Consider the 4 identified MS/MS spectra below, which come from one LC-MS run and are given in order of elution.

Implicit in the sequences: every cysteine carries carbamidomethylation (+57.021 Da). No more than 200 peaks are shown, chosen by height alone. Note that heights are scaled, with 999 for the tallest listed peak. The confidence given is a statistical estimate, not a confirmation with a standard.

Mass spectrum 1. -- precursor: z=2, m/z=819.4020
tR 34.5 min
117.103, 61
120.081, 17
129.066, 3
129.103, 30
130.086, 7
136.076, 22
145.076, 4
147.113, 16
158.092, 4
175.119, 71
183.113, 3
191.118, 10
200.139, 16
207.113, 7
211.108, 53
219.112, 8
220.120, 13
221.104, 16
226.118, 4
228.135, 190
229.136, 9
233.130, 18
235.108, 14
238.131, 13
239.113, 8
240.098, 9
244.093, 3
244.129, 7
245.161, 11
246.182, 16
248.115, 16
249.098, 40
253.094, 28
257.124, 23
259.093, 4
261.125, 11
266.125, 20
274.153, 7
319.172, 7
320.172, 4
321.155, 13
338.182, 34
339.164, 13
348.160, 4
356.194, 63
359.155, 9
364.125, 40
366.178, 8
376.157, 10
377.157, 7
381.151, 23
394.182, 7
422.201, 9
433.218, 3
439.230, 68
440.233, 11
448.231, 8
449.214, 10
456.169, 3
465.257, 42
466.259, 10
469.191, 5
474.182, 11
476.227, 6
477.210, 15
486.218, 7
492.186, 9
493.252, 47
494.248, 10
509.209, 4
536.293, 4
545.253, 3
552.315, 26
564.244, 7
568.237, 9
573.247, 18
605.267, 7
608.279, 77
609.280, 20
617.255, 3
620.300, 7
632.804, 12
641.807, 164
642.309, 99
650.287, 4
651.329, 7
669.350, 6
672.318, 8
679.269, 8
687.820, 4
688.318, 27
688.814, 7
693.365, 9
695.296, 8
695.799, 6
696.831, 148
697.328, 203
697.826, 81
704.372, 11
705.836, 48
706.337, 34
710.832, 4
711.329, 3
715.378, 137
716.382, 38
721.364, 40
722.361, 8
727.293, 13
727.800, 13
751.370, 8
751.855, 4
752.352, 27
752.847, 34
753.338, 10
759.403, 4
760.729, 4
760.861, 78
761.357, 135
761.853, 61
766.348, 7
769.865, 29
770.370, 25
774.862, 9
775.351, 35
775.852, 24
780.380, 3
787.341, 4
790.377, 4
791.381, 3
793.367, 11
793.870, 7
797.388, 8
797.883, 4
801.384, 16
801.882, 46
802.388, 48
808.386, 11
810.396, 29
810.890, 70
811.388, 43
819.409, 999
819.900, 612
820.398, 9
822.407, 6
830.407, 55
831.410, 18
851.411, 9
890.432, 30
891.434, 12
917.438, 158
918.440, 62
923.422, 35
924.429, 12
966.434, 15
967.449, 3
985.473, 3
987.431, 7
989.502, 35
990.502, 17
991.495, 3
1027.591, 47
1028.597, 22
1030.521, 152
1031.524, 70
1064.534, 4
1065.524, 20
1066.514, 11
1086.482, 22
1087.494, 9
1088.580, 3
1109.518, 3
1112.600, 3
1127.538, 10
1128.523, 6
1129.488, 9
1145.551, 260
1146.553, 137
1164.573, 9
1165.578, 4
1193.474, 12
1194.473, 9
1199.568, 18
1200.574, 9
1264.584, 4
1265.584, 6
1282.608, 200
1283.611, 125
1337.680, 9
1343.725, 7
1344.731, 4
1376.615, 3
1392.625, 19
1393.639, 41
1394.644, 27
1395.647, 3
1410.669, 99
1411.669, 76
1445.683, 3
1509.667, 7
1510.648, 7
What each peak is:
parent^2+: 819.409
parent^2+ isotope: 819.900
y9: 1145.551
y11-NH3^2+: 697.328
y10: 1282.608
b2: 228.135
y10^2+: 641.807
y7: 917.438
y8: 1030.521
y11-H2O^2+: 696.831
y5: 715.378
y9 isotope: 1146.553
y12-NH3^2+: 761.357
y10 isotope: 1283.611
y11: 1410.669
y10^2+ isotope: 642.309
y11-NH3^2+ isotope: 697.826
y12-H2O^2+: 760.861
b5: 608.279
y11 isotope: 1411.669
y1: 175.119
parent-NH3^2+: 810.890
y8 isotope: 1031.524
y3: 439.230
b3: 356.194
y7 isotope: 918.440
y12-NH3^2+ isotope: 761.853
y6: 830.407
b2-NH3: 211.108
y11^2+: 705.836
b4: 493.252
parent-NH3^2+ isotope: 811.388
a4: 465.257
y11-NH3: 1393.639
b6: 721.364
y5 isotope: 716.382
b8: 923.422
y11^2+ isotope: 706.337
y2: 338.182
y12^2+: 769.865
parent-H2O^2+: 810.396
internal HD: 253.094
y11-NH3 isotope: 1394.644
y4: 552.315
y12^2+ isotope: 770.370
internal QHD: 381.151
internal QQ: 257.124
Imm-Y: 136.076
b9: 1086.482
internal QH: 266.125
b5 isotope: 609.280
b10: 1199.568
y6 isotope: 831.410
a2: 200.139
internal QH-CO: 238.131
y2-NH3: 321.155
b3-NH3: 339.164
y10-H2O^2+: 632.804
b8 isotope: 924.429
y3 isotope: 440.233
y9-H2O: 1127.538
a4 isotope: 466.259
b4 isotope: 494.248
b10 isotope: 1200.574
b2 isotope: 229.136
y3-NH3: 422.201
a6: 693.365
b9 isotope: 1087.494
parent^2+ 2nd isotope: 820.398
b6 isotope: 722.361
internal HDL: 366.178
internal QQH: 394.182
y9-NH3: 1128.523
y10-NH3: 1265.584
b4-NH3: 476.227
y2-H2O: 320.172
y1-NH3: 158.092
internal QQHD: 509.209
b12-H2O: 1445.683
y11-NH3 2nd isotope: 1395.647
Assignment: VQQHDLSDYITYR
Confidence in the match: secure
Mass error: +3.0 ppm
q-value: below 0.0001
Protein match: Cysteine synthase B (GPY51_20795, A0A6L9JPC8)

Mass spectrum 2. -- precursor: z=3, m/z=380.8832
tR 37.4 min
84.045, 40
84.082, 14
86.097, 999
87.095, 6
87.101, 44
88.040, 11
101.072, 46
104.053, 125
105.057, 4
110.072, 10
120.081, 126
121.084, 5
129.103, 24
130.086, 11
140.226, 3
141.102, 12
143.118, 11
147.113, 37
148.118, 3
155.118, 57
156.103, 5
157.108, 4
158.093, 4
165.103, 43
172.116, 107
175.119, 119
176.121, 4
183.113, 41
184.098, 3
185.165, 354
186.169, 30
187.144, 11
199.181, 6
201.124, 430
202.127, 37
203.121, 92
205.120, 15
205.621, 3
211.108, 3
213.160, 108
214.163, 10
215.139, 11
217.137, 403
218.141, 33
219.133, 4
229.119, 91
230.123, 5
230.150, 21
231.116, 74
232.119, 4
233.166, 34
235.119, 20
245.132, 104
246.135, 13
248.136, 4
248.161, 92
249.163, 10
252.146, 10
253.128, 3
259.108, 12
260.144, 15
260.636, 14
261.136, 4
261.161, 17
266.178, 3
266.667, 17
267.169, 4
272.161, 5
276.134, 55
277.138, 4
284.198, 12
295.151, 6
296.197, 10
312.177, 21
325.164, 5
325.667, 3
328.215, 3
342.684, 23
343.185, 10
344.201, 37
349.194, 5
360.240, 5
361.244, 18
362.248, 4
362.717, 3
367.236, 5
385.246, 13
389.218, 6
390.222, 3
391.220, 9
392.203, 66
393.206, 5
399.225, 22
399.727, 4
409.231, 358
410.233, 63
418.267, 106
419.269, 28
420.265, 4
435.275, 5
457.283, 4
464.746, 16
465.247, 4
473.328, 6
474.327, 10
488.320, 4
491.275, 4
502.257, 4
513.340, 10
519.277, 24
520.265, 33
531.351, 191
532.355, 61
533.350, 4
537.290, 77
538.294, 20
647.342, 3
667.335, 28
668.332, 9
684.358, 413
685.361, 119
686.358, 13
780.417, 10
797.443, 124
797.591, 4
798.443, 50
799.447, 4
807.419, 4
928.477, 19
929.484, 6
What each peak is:
Imm-L/I: 86.097
y5: 684.358
internal MI-CO: 217.137
y3: 409.231
a2: 185.165
Imm-F: 120.081
Imm-M: 104.053
y6: 797.443
y1: 175.119
y5 isotope: 685.361
b2: 213.160
internal MI: 245.132
internal VM-CO: 203.121
y4: 537.290
internal VM: 231.116
y3-NH3: 392.203
y3 isotope: 410.233
internal FQ: 276.134
y6 isotope: 798.443
Imm-Q: 101.072
Imm-L/I isotope: 87.101
Imm-Q-NH3: 84.045
b3: 344.201
internal IF-CO: 233.166
internal MI-CO isotope: 218.141
y4-NH3: 520.265
a2 isotope: 186.169
y5-NH3: 667.335
y4-H2O: 519.277
y5^2+: 342.684
y6^2+: 399.225
y2: 312.177
y4 isotope: 538.294
internal PH: 235.119
y7: 928.477
internal IF: 261.161
y7^2+: 464.746
y3^2+: 205.120
y4-NH3^2+: 260.636
internal MI isotope: 246.135
y5 2nd isotope: 686.358
Imm-H: 110.072
b2 isotope: 214.163
y6-NH3: 780.417
y8^3+: 343.185
y3-H2O: 391.220
y5-NH3 isotope: 668.332
y2-NH3: 295.151
internal IFQ: 389.218
y7 isotope: 929.484
y3-NH3 isotope: 393.206
Imm-F isotope: 121.084
y7^2+ isotope: 465.247
y1-NH3: 158.093
Imm-M isotope: 105.057
b4: 457.283
internal FQ isotope: 277.138
y4-NH3^2+ isotope: 261.136
internal VM isotope: 232.119
internal FQ-CO: 248.136
y6^2+ isotope: 399.727
y1 isotope: 176.121
y1-H2O: 157.108
y6 2nd isotope: 799.447
internal VMIF: 491.275
internal IFQ isotope: 390.222
y3^2+ isotope: 205.621
Assignment: IVMIFQPHR
Confidence in the match: secure
Mass error: +0.4 ppm
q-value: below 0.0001
Protein match: UDP-N-acetylmuramate--L-alanine ligase (murC, Q7N148)

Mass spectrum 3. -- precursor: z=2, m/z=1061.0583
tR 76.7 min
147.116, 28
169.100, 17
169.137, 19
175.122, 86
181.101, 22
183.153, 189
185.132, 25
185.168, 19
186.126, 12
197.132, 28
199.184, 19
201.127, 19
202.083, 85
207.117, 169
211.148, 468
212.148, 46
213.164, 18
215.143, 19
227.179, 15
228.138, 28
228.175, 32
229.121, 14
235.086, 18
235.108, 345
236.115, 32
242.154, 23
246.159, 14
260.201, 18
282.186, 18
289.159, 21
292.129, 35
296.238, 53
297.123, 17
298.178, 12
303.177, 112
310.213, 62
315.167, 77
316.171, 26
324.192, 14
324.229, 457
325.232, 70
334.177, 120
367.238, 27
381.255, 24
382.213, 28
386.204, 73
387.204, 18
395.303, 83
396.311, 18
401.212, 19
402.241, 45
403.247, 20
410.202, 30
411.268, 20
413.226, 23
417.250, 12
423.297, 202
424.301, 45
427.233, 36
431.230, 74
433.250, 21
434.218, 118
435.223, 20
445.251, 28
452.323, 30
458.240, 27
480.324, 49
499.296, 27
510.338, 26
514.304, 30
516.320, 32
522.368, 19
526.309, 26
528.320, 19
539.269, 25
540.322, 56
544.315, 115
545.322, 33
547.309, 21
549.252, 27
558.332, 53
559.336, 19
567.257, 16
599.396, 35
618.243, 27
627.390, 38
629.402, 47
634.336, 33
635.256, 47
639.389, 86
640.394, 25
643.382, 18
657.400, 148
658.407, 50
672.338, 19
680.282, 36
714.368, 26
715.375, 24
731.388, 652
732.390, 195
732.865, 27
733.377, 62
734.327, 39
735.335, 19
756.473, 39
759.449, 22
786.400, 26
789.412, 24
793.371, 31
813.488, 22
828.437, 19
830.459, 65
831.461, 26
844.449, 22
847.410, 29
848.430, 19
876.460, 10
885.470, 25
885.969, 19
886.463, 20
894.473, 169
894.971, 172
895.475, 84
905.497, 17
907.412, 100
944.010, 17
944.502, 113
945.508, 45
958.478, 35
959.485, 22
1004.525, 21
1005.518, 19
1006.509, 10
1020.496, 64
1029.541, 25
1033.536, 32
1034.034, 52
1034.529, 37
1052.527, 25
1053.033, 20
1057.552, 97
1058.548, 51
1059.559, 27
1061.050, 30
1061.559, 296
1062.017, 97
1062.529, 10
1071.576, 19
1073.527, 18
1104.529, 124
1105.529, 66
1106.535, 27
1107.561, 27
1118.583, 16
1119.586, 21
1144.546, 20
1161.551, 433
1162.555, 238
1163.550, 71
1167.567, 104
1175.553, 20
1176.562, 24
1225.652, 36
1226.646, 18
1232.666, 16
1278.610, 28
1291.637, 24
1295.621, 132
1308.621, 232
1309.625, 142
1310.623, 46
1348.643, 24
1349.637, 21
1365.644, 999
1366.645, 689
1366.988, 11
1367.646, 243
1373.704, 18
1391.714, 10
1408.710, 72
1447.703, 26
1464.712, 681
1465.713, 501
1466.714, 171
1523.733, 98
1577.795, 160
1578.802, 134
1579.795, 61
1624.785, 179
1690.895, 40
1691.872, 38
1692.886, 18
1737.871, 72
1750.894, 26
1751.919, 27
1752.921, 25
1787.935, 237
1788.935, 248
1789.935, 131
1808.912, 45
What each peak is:
y13: 1365.644
y13 isotope: 1366.645
y14: 1464.712
y7: 731.388
y14 isotope: 1465.713
internal PL: 211.148
internal PLI: 324.229
y11: 1161.551
b2: 235.108
y17 isotope: 1788.935
y13 2nd isotope: 1367.646
y11 isotope: 1162.555
y17: 1787.935
y12: 1308.621
internal VPLI: 423.297
y7 isotope: 732.390
internal PL-CO: 183.153
y17^2+ isotope: 894.971
y14 2nd isotope: 1466.714
a2: 207.117
y17^2+: 894.473
y15: 1577.795
b6: 657.400
y12 isotope: 1309.625
y15 isotope: 1578.802
y17 2nd isotope: 1789.935
y10: 1104.529
b3: 334.177
y4: 434.218
b5: 544.315
y9: 944.502
y3: 303.177
b6-H2O: 639.389
y1: 175.122
y17^2+ 2nd isotope: 895.475
b4: 431.230
y11 2nd isotope: 1163.550
internal PLI isotope: 325.232
y10 isotope: 1105.529
y8: 830.459
internal VPL: 310.213
y15 2nd isotope: 1579.795
b6 isotope: 658.407
internal PLIVG: 480.324
a6: 629.402
y12 2nd isotope: 1310.623
internal PL isotope: 212.148
y9 isotope: 945.508
internal VPLI isotope: 424.301
y16: 1690.895
b7: 756.473
y16 isotope: 1691.872
internal PLIVGF: 627.390
y6: 634.336
b5 isotope: 545.322
b2 isotope: 236.115
a5: 516.320
parent^2+: 1061.050
internal VP: 197.132
y14^2+: 732.865
y10 2nd isotope: 1106.535
b5-H2O: 526.309
y7-NH3: 714.368
y8 isotope: 831.461
b6-H2O isotope: 640.394
y17-H2O^2+: 885.470
y7-NH3 isotope: 715.375
b8: 813.488
y5: 547.309
y4 isotope: 435.223
y17-H2O^2+ 2nd isotope: 886.463
internal SI: 201.127
y17-H2O^2+ isotope: 885.969
internal LI-CO: 199.184
internal VP-CO: 169.137
internal IV-CO: 185.168
internal IV: 213.164
y16 2nd isotope: 1692.886
b13-NH3: 1373.704
y18^2+: 944.010
internal LI: 227.179
y2: 246.159
internal PSI: 298.178
internal IVGF: 417.250
Assignment: SFVPLIVGFGCNVPSIMGAR
Confidence in the match: secure
Mass error: +5.2 ppm
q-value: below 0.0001
Protein match: Ferrous iron transport protein B (feoB, A0A6L9JN77)
Probably co-isolated: SNIALTDIQFINLMNEMR, charge 2, m/z 1062.04; its peaks: b2 202.083, b3 315.167, b4 386.204, b5 499.296, y4 549.252, y5 680.282, y6 793.371, b8 828.437, y7 907.412, y8 1020.496, y9 1167.567, y10 1295.621, y11 1408.710, y12 1523.733, y13 1624.785, y14 1737.871, y15 1808.912

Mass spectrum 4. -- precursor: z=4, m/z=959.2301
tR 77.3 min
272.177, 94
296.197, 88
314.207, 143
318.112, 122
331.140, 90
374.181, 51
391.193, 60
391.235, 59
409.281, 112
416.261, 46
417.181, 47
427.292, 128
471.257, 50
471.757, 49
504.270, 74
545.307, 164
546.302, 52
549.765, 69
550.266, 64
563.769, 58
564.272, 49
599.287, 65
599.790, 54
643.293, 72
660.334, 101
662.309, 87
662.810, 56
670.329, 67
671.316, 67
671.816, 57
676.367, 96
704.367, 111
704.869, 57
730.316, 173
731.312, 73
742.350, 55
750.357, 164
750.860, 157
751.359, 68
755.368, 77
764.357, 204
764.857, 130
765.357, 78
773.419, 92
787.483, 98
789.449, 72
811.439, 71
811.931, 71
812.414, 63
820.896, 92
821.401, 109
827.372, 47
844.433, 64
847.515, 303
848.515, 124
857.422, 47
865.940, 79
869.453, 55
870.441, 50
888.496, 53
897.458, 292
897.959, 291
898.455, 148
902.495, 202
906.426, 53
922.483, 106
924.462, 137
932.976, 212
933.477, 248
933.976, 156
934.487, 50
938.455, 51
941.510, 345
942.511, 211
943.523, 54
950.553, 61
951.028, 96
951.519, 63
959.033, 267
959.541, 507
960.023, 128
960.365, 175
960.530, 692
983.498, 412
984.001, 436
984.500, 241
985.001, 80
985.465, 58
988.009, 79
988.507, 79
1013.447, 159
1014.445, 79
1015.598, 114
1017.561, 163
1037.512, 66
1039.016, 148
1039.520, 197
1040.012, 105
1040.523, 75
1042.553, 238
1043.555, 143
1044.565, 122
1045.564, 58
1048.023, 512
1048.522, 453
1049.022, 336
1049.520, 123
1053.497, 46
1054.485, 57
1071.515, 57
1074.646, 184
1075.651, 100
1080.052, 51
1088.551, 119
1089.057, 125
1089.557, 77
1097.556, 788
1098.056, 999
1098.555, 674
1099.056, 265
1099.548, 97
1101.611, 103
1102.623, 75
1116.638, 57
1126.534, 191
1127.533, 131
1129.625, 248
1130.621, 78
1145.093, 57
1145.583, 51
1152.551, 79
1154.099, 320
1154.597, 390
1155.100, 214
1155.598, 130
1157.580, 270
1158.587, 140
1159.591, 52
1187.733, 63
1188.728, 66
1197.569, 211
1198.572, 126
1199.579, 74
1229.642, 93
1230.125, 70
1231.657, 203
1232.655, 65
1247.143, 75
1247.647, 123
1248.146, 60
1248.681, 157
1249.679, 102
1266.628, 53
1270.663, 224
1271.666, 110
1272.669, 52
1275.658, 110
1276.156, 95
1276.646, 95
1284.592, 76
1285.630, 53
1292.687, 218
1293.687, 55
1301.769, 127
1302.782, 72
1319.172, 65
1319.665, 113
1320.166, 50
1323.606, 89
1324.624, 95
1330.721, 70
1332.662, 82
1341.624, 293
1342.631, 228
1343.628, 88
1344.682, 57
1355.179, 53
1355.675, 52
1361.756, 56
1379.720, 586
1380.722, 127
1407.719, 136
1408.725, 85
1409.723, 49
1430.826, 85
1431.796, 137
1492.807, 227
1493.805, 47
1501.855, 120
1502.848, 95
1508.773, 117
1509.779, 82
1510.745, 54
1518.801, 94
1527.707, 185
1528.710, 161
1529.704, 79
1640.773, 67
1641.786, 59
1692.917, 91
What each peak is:
y20^2+ isotope: 1098.056
y20^2+: 1097.556
y20^2+ 2nd isotope: 1098.555
y19^2+: 1048.023
y19^2+ isotope: 1048.522
y18^2+ isotope: 984.001
y18^2+: 983.498
y21^2+ isotope: 1154.597
y8: 941.510
y19^2+ 2nd isotope: 1049.022
y21^2+: 1154.099
b12: 1341.624
y16^2+: 897.458
y16^2+ isotope: 897.959
y10: 1157.580
y20^2+ 3rd isotope: 1099.056
y17^2+ isotope: 933.477
y18^2+ 2nd isotope: 984.500
y9: 1042.553
b12 isotope: 1342.631
y11: 1270.663
y21^2+ 2nd isotope: 1155.100
y17^2+: 932.976
b10: 1197.569
y8 isotope: 942.511
b13^2+: 764.357
y19-H2O^2+ isotope: 1039.520
b9: 1126.534
b13: 1527.707
b6: 730.316
y4: 545.307
b13 isotope: 1528.710
b8: 1013.447
y17^2+ 2nd isotope: 933.976
y16^2+ 2nd isotope: 898.455
y19-H2O^2+: 1039.016
y9 isotope: 1043.555
y10 isotope: 1158.587
y12: 1407.719
b9 isotope: 1127.533
b13^2+ isotope: 764.857
y21^2+ 3rd isotope: 1155.598
b10 isotope: 1198.572
y20-H2O^2+ isotope: 1089.057
y19^2+ 3rd isotope: 1049.520
y22^2+ isotope: 1247.647
y9 2nd isotope: 1044.565
y20-H2O^2+: 1088.551
y13: 1508.773
y24^2+ isotope: 1319.665
y12^2+: 704.367
y11 isotope: 1271.666
y23^2+: 1275.658
b14^2+ isotope: 821.401
y19-H2O^2+ 2nd isotope: 1040.012
y5: 660.334
y23^2+ 2nd isotope: 1276.646
y23^2+ isotope: 1276.156
b12-H2O isotope: 1324.624
y6: 773.419
b14^2+: 820.896
internal SGW: 331.140
b12-H2O: 1323.606
b12 2nd isotope: 1343.628
b12-H2O^2+: 662.309
y12 isotope: 1408.725
y13 isotope: 1509.779
y18^2+ 3rd isotope: 985.001
b13 2nd isotope: 1529.704
b8 isotope: 1014.445
b13^2+ 2nd isotope: 765.357
y20-H2O^2+ 2nd isotope: 1089.557
b11: 1284.592
y22^2+: 1247.143
y19-H2O^2+ 3rd isotope: 1040.523
b10 2nd isotope: 1199.579
b5: 643.293
y14^2+ isotope: 811.931
y14^2+: 811.439
b12^2+: 671.316
b14: 1640.773
b10^2+: 599.287
y24^2+: 1319.172
y22^2+ 2nd isotope: 1248.146
b14 isotope: 1641.786
b9^2+: 563.769
y9 3rd isotope: 1045.564
b17^2+: 985.465
y21-H2O^2+: 1145.093
y12^2+ isotope: 704.869
b12^2+ isotope: 671.816
b12-H2O^2+ isotope: 662.810
y8 2nd isotope: 943.523
b10^2+ isotope: 599.790
y11 2nd isotope: 1272.669
y10 2nd isotope: 1159.591
y4 isotope: 546.302
y21-H2O^2+ isotope: 1145.583
b15^2+: 870.441
y17^2+ 3rd isotope: 934.487
y24^2+ 2nd isotope: 1320.166
y8^2+: 471.257
y12 2nd isotope: 1409.723
y8^2+ isotope: 471.757
b9^2+ isotope: 564.272
b7: 827.372
y3: 416.261
Assignment: VDYQHSPWLASGWIVETAGDITHLDTPALDELQR
Confidence in the match: secure
Mass error: +5.6 ppm
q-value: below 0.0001
Protein match: Probable phosphoglycerate mutase GpmB (gpmB, Q7N900)
Probably co-isolated: GMEVAENLNIPVFMIIK, charge 2, m/z 959.52; its peaks: b3 318.112, b4 417.181, b7 731.312, y7 847.515, b10 1071.515, y9 1074.646, y10 1187.733, y11 1301.769, y12 1430.826, y13 1501.855

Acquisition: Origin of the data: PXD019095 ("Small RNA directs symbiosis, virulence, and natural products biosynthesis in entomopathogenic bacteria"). Taxonomy: Photorhabdus laumondii. Proteins were cut into peptides with trypsin. Instrument | Q Exactive.